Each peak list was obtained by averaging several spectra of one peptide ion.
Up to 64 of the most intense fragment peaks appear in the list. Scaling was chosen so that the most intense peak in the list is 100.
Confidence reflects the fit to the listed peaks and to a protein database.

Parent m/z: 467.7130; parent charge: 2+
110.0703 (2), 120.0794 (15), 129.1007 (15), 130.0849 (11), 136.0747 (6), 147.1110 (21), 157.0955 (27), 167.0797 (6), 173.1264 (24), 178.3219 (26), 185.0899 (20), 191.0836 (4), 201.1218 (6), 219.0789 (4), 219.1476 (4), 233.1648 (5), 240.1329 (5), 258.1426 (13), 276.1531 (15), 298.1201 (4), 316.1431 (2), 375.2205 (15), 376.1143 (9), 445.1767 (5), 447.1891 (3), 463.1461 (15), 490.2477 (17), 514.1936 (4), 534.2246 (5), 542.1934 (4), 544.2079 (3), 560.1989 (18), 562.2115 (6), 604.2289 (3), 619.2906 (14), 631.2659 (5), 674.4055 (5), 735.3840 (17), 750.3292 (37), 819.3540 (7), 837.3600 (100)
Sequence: PSMEDVEK (99%)
Modifications: none
Formula: C38H63N9O16S
Calculated mass: 933.4113 Da
Matched intensity: 72%
Cleavages seen: 7 of 7
Taxon: Escherichia coli
Explained peaks: 147.1110 y1, 276.1531 y2, 375.2205 y3, 490.2477 y4, 619.2906 y5, 750.3292 y6, 837.3600 y7, 185.0899 b2, 445.1767 b4, 560.1989 b5, 129.1007 y1-H2O, 130.0849 y1-NH3, 258.1426 y2-H2O, 819.3540 y7-H2O, 167.0797 b2-H2O, 298.1201 b3-H2O, 542.1934 b5-H2O, 157.0955 a2, 191.0836 SM-CO internal, 219.0789 SM internal, 376.1143 MED internal, 463.1461 SMED internal

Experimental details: Species: Escherichia coli. Fragmentation type: HCD.